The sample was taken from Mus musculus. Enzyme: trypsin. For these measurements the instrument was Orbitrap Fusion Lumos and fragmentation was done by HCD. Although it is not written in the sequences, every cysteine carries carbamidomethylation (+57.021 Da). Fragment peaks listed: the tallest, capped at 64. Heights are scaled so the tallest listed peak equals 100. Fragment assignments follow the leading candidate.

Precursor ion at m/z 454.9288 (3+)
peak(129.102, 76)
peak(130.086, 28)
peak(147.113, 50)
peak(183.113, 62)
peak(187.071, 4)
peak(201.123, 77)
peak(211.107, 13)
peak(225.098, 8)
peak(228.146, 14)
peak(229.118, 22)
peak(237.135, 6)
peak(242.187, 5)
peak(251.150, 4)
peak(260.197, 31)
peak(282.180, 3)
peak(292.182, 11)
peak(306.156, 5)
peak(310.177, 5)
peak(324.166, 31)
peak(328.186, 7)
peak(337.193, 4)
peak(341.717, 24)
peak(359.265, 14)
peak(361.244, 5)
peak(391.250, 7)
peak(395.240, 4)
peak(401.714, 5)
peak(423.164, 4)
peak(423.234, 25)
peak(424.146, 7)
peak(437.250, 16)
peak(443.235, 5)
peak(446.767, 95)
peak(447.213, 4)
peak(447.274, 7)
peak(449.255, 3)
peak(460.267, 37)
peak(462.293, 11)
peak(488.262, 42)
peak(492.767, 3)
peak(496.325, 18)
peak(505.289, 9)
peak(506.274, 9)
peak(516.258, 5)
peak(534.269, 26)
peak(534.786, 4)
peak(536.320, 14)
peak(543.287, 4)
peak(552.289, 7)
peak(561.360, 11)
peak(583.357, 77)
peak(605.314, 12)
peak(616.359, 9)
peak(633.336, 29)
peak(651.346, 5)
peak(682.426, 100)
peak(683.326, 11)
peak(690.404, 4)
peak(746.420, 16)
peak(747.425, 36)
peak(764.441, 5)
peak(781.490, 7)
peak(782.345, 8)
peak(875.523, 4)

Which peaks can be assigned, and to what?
[(129.102, "y1-H2O+"), (147.113, "y1+"), (488.262, "b4+"), (460.267, "a4+"), (747.425, "y7+"), (260.197, "y2+"), (130.086, "y1-NH3+"), (228.146, "b2+"), (561.360, "y5+"), (462.293, "y4+"), (616.359, "b5+"), (328.186, "b6-H2O++"), (361.244, "y3+"), (401.714, "b7++"), (242.187, "y2-H2O+"), (337.193, "b6++"), (690.404, "y6+"), (543.287, "b10-H2O++"), (875.523, "y8+"), (492.767, "b9-H2O++"), (449.255, "parent-NH3+++")]

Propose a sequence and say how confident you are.
1) RAPYKGEVTTLK | 99%
Probably mixed in: EVVSHVIK [z=2] - b2+ 229.118, y3+ 359.265, y4+ 496.325, y5+ 583.357, b6+ 651.346, y6+ 682.426, y7+ 781.490